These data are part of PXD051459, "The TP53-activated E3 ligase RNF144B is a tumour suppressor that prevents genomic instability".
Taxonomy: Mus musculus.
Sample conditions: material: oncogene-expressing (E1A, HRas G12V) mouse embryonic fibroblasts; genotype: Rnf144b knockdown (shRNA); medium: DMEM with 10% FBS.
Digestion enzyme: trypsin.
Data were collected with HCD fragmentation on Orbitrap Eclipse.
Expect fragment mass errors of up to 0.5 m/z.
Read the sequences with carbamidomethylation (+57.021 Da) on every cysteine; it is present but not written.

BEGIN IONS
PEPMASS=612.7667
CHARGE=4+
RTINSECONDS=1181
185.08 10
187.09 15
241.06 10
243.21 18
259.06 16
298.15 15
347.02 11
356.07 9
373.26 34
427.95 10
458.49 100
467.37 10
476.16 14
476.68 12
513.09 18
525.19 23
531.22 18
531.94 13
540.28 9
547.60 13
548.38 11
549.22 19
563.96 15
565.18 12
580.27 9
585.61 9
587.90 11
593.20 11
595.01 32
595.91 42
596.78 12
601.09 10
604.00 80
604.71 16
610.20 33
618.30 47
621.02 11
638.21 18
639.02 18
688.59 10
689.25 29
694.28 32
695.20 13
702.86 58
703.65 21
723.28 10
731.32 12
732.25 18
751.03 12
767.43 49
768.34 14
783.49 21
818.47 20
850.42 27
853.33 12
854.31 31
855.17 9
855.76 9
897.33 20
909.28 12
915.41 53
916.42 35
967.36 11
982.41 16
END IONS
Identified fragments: 187.09 = b3++ or y3++, 373.26 = y3 or b3, 458.49 = y9++, 531.22 = y5, 549.22 = b5-H2O, 610.20 = b11++, 618.30 = y6, 638.21 = b12++, 702.86 = b13++, 731.32 = y7 or y21+++, 767.43 = b14++, 783.49 = b7, 818.47 = y8, 853.33 = b8-NH3, 915.41 = y9, 916.42 = y9 iso1
Best hit: KEDGHSESSTCGEEPSISGTPEK - almost certain
Modifications: only the fixed ones
Elemental formula: C97H154N28O44S
Theoretical neutral mass: 2447.0394 Da
Precursor mass error: -0.7 ppm
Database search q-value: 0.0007
From protein: Helicase-like transcription factor (Hltf, Q6PCN7)
Residues: 347-369
Taxon: Mus musculus
Precursor neutral mass: 2447.038 Da
Stretches of unproven order: K1-E7, S8-C11, S16-I17, G19-K23